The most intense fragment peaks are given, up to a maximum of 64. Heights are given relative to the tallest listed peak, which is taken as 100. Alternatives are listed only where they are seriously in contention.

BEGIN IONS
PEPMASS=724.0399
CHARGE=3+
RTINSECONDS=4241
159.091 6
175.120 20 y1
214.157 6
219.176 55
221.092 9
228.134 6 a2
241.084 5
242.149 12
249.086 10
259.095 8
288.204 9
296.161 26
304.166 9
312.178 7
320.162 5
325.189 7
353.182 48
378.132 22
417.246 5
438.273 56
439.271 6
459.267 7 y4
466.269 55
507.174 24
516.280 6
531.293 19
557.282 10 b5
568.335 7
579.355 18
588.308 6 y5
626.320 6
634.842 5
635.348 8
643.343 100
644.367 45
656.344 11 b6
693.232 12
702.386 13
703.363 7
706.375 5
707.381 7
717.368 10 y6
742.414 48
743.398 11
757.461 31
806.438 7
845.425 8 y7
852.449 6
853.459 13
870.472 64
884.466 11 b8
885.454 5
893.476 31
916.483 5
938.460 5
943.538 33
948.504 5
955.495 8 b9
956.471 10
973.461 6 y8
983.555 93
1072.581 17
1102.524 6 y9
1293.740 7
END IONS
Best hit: [+57.0215]-TPMGIVLDALEQQEEGINR [doubtful, 25%] or TPM[+57.0215]GIVLDALEQQEEGINR [doubtful, 10%]

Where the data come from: Sample organism: Homo sapiens. Recorded for this sample: material: kidney biopsy, formalin-fixed paraffin-embedded; clinical group: focal segmental glomerulosclerosis (children). Enzyme: trypsin. Fragmentation: HCD; instrument: Q Exactive HF.